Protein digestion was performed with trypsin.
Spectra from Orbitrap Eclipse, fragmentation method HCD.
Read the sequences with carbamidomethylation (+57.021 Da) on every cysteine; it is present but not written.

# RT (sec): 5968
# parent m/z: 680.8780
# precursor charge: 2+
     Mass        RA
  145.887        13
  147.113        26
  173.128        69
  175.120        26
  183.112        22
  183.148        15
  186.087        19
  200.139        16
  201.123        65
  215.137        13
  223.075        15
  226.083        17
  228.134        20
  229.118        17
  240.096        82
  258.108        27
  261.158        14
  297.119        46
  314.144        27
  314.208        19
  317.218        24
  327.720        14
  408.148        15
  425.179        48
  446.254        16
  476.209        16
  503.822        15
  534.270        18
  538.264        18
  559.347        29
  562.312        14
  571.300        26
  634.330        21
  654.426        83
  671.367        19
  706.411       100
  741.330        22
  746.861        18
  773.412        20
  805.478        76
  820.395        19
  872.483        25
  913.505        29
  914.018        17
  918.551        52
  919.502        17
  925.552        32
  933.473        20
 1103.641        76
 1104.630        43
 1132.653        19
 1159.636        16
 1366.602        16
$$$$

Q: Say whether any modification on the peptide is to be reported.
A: No, nothing to report.

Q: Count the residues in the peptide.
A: Number of residues: 12.

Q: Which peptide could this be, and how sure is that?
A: EQGQLVFLEGLK, firm, 99%

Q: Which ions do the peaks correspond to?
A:
y1	147.11
b2-H2O	240.10
b2	258.11
b3-H2O	297.12
int QGQ	314.14
y3	317.22
b4-H2O	425.18
y4	446.25
b5-H2O	538.26
y5	559.35
y6	706.41
y7	805.48
y10	1103.64

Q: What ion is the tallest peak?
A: The identity of the m/z 706.411 peak is y6: the last 6 residues (FLEGLK), charge 1+.

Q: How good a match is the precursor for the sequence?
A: The calculated m/z comes out at 680.8772, for an error of +1.2 ppm.

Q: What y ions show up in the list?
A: y1, y3, y4, y5, y6, y7 and y10.

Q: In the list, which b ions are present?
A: b2.